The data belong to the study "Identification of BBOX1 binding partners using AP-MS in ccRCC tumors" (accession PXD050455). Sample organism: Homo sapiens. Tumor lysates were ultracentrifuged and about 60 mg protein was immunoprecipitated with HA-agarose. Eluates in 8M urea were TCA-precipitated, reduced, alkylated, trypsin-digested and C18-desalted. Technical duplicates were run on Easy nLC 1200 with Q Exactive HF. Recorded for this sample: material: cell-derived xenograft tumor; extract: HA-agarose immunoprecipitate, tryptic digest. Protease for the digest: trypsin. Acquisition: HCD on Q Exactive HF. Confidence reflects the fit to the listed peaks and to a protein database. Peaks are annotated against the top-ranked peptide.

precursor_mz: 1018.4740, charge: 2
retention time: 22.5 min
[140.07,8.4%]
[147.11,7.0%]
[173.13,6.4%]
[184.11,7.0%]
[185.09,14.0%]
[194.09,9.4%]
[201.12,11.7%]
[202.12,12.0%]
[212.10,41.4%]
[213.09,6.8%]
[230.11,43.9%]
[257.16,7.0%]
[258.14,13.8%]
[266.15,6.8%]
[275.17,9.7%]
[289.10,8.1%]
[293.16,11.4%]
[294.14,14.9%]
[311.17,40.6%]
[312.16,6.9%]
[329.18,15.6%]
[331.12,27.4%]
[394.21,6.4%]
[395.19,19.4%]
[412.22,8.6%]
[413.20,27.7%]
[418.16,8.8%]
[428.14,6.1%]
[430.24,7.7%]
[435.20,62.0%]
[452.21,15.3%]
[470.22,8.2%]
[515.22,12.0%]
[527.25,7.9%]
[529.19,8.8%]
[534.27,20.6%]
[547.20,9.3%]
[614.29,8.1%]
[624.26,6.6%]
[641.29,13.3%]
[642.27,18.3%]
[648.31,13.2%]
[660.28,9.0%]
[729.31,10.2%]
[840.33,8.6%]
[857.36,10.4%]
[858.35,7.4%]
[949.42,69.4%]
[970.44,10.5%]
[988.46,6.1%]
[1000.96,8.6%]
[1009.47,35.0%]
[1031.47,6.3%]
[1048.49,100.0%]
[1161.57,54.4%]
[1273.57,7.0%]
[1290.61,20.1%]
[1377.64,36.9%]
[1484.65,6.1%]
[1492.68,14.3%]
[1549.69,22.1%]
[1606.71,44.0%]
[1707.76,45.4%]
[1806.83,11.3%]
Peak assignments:
  147.11 y1+ +K
  275.17 y2+ +Q
  435.20 y3+ +C[+57.0215]
  534.27 y4+ +V
  648.31 y5+ +N
  949.42 y8+ +D[-18.0106]GF
  1048.49 y9+ +V
  1161.57 y10+ +I
  1290.61 y11+ +E
  1377.64 y12+ +S
  1492.68 y13+ +D
  1549.69 y14+ +G
  1606.71 y15+ +G
  1707.76 y16+ +T
  1806.83 y17+ +V
  230.11 b2+ +QT
  329.18 b3+ +V
  988.46 b10+
  257.16 y2-H2O+
  258.14 y2-NH3+
  212.10 b2-H2O+
  213.09 b2-NH3+
  311.17 b3-H2O+
  312.16 b3-NH3+
  412.22 b4-H2O+
  413.20 b4-NH3+
  470.22 b5-NH3+
  527.25 b6-NH3+
  641.29 b7-H2O+
  642.27 b7-NH3+
  729.31 b8-NH3+
  857.36 b9-H2O+
  970.44 b10-H2O+
  1484.65 b15-H2O+
  202.12 a2+
  1009.47 prec-H2O++
  173.13 TV-CO internal
  201.12 TV internal
  289.10 C[+57.0215]Q internal
  331.12 TGGD internal
Ranked matches: {"QTVTGGDSEIVD[-18.0106]GFNVC[+57.0215]QK": "85%"}
Elemental formula: C85H134N24O32S; Mass error: +0.9 ppm; Cleavages seen: 15 of 18; Organism: Homo sapiens; Measured neutral mass: 2034.933 Da; Residues whose order the peaks leave open: Q1-T2, D12-F14